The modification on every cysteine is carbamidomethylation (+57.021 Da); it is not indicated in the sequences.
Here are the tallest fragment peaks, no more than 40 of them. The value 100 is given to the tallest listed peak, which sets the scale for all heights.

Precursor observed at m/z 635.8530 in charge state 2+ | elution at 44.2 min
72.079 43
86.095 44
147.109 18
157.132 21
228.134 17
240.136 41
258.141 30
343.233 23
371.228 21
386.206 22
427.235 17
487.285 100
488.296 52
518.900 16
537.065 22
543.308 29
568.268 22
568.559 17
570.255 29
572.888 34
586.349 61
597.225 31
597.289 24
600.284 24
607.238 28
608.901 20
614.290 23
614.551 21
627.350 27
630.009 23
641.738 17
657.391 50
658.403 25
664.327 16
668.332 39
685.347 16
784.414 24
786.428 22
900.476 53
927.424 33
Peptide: VSALNEAVPGSVK (confidence 0.99)
Modified residues: none
Formula: C55H95N15O19
Calculated monoisotopic mass: 1269.6929 Da
Mass error: -1.1 ppm
Intensity explained: 55%
Bond coverage: 7 of 12
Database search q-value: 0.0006
Source protein: PITH domain-containing protein (L484_019527, W9RE41)
Explained peaks: immonium V 72.08, immonium L/I 86.10, y(1) 147.11, LN internal 228.13, b(3)-18 240.14, b(3) 258.14, a(4) 343.23, b(4) 371.23, y(5) 487.29, y(6) 586.35, b(6)-17 597.29, prec-17(2+) 627.35, y(7) 657.39, b(7)-17 668.33, b(7) 685.35, b(8) 784.41, y(8) 786.43, y(9) 900.48

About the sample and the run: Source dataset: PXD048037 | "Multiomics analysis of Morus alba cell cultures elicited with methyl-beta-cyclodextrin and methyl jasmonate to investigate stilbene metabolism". Species sampled: Morus alba. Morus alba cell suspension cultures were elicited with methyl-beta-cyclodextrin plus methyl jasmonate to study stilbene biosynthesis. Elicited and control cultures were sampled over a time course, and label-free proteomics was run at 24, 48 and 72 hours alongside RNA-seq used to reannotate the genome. Recorded for this sample: material: suspension culture cells; extract: total protein, phenol extraction, tryptic digest. The digest was prepared with trypsin. Spectra were acquired by CID fragmentation; the instrument was 6550 iFunnel Q-TOF LC/MS.